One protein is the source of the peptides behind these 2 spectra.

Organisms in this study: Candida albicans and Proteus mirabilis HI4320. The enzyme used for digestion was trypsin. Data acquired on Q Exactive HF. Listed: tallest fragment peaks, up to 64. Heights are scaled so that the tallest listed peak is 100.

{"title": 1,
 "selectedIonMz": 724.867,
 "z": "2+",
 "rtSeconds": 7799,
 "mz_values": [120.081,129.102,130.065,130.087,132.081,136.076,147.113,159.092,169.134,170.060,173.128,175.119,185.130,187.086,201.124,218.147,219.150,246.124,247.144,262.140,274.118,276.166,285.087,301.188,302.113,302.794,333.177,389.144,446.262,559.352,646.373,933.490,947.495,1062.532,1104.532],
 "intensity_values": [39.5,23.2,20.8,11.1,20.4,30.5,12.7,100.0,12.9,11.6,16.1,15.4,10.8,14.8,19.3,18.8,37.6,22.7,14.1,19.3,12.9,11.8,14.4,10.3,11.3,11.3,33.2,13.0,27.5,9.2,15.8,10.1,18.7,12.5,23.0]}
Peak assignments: 159.092 (imm. W); 333.177 (y3); 446.262 (y4); 129.102 (y1-H2O); 246.124 (int SW-CO); 201.124 (b2); 262.140 (y2); 173.128 (a2); 646.373 (y6); 389.144 (int SWD); 274.118 (int SW); 147.113 (y1); 1062.532 (y10); 302.113 (int WD); 130.087 (y1-NH3); 185.130 (int IA)
Match: ISWDEATSIIADK 99%

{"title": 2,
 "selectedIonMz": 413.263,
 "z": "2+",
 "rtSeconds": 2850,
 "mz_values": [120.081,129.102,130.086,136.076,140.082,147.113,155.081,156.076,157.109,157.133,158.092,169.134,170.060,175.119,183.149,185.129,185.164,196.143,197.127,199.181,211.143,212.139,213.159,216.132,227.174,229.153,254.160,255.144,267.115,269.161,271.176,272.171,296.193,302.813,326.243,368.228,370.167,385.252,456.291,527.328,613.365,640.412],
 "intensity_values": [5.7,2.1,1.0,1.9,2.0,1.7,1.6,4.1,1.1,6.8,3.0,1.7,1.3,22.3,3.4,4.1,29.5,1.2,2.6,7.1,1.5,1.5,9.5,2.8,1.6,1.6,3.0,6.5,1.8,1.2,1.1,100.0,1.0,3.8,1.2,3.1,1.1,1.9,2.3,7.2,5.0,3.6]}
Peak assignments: 272.171 (y2); 185.164 (a2); 175.119 (y1); 213.159 (b2); 199.181 (int II-CO); 255.144 (y2-NH3); 613.365 (y5); 158.092 (y1-NH3); 254.160 (y2-H2O); 227.174 (int II); 326.243 (b3); 157.109 (y1-H2O); 370.167 (y3-NH3)
Match: VIIIDPR 90%

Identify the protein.
Dimethyl sulfoxide reductase chain A (dmsA, B4EZ02, Proteus mirabilis).

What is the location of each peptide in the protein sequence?
ISWDEATSIIADK (140-152), VIIIDPR (263-269).

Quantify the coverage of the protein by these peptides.
Residues covered: 20; residues in the protein: 812; coverage: 2%.